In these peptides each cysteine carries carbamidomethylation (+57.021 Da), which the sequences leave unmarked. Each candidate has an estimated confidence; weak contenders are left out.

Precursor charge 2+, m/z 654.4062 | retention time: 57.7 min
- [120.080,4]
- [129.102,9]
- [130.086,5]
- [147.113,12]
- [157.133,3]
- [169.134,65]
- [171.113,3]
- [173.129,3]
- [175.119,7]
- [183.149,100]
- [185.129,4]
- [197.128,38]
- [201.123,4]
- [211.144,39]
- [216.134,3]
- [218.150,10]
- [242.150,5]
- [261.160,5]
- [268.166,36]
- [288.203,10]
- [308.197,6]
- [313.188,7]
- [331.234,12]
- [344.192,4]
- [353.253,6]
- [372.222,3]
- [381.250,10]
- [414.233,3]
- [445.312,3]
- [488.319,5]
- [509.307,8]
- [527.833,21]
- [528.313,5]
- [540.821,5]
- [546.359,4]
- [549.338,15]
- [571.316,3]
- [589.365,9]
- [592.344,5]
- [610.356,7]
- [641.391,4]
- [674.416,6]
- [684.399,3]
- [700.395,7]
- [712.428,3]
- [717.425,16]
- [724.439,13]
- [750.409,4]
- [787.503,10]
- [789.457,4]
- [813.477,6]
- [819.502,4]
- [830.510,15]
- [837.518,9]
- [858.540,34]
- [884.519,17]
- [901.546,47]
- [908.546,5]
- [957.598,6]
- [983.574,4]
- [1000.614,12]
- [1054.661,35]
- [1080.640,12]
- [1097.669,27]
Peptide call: PLPVALQ[Deamidated]TRLAK (confidence 70%); else PLPVALQTR[Deamidated]LAK (confidence 25%)
Taxon: Homo sapiens
Observed mass: 1306.798 Da
Fragment matches (first sequence): 129.10 (y1-18), 130.09 (y1-17), 147.11 (y1), 157.13 (AL-28 internal), 169.13 (PV-28 internal), 171.11 (VA internal), 183.15 (a2), 185.13 (AL internal), 197.13 (PV internal), 201.12 (y2-17), 211.14 (b2), 218.15 (y2), 268.17 (PVA internal), 308.20 (b3), 331.23 (y3), 381.25 (LPVA internal), 540.82 (y10-17^2+), 549.34 (y10^2+), 700.40 (y6-17), 717.43 (y6), 813.48 (y7-17), 830.51 (y7), 884.52 (y8-17), 901.55 (y8), 1000.61 (y9), 1080.64 (y10-17), 1097.67 (y10)

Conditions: Sampled organism(s): Homo sapiens. Conditions of this sample: clinical group: histologically normal; time: adult; material: retina; extract: basic reversed-phase peptide fractionation; method: basic reversed-phase fractionation, LTQ Orbitrap Elite; fraction: 23. The protease used was trypsin. The technique used to fragment the peptides was HCD.